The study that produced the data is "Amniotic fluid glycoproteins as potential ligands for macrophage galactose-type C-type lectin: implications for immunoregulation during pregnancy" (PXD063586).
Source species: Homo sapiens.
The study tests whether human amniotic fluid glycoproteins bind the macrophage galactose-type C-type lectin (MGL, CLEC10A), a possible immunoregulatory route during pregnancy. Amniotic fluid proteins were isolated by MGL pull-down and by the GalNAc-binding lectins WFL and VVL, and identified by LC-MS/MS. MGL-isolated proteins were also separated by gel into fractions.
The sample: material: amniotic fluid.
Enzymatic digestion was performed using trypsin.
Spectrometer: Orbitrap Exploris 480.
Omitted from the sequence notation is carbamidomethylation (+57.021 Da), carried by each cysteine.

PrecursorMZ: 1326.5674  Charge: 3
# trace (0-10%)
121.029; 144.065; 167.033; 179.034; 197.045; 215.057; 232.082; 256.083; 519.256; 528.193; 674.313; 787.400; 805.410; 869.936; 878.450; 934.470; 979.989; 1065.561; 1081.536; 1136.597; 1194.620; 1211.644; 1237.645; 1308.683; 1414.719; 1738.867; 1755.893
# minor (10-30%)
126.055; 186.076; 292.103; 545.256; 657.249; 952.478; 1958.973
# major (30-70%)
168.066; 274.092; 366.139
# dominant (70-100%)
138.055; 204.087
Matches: {"YLGNATAIFFLPDEGK carrying about 2222 Da of N-glycan of unsettled composition": "90%"}
Measured neutral mass: 3976.680 Da
Assignments:
545.256 y5
805.410 y7 +FL
952.478 y8 +F
1065.561 y9 +I
1136.597 y10 +A
1237.645 y11 +T
519.256 b5
1211.644 b11
674.313 b7-17
787.400 b8-17
934.470 b9-17
1081.536 b10-17
1194.620 b11-17
138.055 oxonium HexNAc fragment
144.065 oxonium HexNAc fragment
168.066 oxonium HexNAc-2H2O
186.076 oxonium HexNAc-H2O
204.087 oxonium HexNAc
274.092 oxonium NeuAc-H2O
292.103 oxonium NeuAc
366.139 oxonium HexHexNAc
528.193 oxonium Hex2HexNAc
878.450 Y0(2+)
979.989 Y1(2+)
1755.893 Y0
1958.973 Y1